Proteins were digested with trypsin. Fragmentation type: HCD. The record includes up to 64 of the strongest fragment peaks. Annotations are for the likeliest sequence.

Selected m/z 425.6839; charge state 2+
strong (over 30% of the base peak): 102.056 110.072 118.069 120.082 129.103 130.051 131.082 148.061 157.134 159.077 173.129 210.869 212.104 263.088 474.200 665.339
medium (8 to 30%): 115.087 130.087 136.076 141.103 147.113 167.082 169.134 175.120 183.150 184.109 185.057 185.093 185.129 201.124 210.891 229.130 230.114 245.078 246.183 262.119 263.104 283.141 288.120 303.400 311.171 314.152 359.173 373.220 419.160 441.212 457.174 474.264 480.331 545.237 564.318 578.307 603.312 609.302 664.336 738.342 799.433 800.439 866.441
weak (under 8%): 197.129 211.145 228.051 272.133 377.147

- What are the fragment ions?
  148.061 is y1+ +E, 263.088 is y2+ +D, 159.077 is b2+ +SA, 230.114 is b3+ +A, 441.212 is b5+ +PN, 130.051 is y1-H2O+, 245.078 is y2-H2O+, 212.104 is b3-H2O+, 131.082 is a2+, 283.141 is int(APN), 359.173 is int(PNF), 377.147 is int(NFD), 474.200 is int(PNFD), 102.056 is imm E, 120.082 is imm F

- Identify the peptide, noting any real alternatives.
  SAAPNFDE (very strong, 98%)

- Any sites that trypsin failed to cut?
  Count: 0.

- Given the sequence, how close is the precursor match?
  The theoretical m/z is 425.6825, which gives an error of +3.3 ppm.

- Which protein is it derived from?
  GEO09626p1 (ND-MLRQ, Q8SYJ2), residues 76 to 83.

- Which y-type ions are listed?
  y1 and y2.